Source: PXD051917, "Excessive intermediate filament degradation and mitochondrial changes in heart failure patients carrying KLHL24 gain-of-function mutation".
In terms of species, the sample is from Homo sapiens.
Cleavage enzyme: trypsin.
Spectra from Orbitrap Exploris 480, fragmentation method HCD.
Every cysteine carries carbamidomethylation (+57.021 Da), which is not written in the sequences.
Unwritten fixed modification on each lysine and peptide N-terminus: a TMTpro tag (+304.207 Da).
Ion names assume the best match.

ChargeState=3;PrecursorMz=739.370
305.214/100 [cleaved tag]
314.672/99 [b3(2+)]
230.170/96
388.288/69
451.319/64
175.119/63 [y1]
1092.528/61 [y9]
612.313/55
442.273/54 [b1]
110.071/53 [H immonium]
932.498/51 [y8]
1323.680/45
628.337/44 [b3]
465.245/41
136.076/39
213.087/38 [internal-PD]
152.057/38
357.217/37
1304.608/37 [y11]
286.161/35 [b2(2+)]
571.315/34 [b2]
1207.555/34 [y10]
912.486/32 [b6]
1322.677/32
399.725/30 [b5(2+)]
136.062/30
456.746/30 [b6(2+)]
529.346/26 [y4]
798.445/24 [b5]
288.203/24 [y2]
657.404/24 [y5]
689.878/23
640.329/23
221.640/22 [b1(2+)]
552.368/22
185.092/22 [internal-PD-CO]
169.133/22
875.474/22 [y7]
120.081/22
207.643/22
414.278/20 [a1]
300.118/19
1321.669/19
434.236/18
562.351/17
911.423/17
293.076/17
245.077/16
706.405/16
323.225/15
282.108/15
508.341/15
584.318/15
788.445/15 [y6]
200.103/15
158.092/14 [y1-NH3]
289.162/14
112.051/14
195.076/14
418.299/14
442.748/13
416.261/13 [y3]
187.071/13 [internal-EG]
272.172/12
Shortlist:
1. HEGLGNPDCGSMQLQLR | 99%
Modified residues: only the fixed ones
Molecular formula: C85[13C]7H151N27[15N]2O30S2
Theoretical neutral mass: 2215.0799 Da
Bonds covered: 15 of 16
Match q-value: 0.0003
Protein: SLIT and NTRK-like protein 4 (SLITRK4, Q8IW52)
Location: 653-669